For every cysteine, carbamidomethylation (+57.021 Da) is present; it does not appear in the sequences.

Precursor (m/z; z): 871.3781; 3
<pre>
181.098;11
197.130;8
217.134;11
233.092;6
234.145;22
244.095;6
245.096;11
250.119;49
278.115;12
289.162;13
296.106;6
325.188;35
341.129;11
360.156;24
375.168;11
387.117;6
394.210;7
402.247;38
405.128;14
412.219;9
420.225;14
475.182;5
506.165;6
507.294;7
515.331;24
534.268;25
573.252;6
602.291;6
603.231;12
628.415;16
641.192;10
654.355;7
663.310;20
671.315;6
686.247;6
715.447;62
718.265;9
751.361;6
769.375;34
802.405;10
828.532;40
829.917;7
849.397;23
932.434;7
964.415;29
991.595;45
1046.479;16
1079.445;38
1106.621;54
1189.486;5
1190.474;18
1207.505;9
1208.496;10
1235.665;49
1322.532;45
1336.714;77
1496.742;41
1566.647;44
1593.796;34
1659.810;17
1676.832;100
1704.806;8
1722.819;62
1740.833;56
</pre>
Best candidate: NYPVQSIEDPFDQDDWENWSK
Match confidence: 0.99
Molecular formula: C117H158N28O41
Share of listed intensity explained: 34%
Bonds covered: 14 of 20
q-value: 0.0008
Protein match: Beta-enolase isoform X1 (eno3, A0AC58IJ50)
Position in protein: 286-306
Protein's organism: Danio rerio
Observed mass: 2611.112 Da
Peak assignments:
  234.145 y2
  250.119 a2
  278.115 b2
  325.188 int PVQ
  360.156 int DPF
  375.168 b3
  412.219 int PVQS
  420.225 y3
  475.182 int DPFD
  534.268 y4
  602.291 b5
  663.310 y5
  671.315 b6-H2O
  718.265 int PFDQDD
  802.405 b7
  849.397 y6
  964.415 y7
  1046.479 b9
  1079.445 y8
  1189.486 y9-H2O
  1190.474 y9-NH3
  1207.505 y9
  1322.532 y10
  1566.647 y12

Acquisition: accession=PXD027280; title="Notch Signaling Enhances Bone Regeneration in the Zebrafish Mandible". This one is from Danio rerio. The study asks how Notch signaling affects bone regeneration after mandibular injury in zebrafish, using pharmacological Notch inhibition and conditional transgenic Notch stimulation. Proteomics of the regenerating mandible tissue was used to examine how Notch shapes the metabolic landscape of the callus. Sample details: material: regenerating mandible tissue. The digest was prepared with trypsin. Instrument used: Q Exactive HF. Note that fragments of known charge are reported as if singly charged.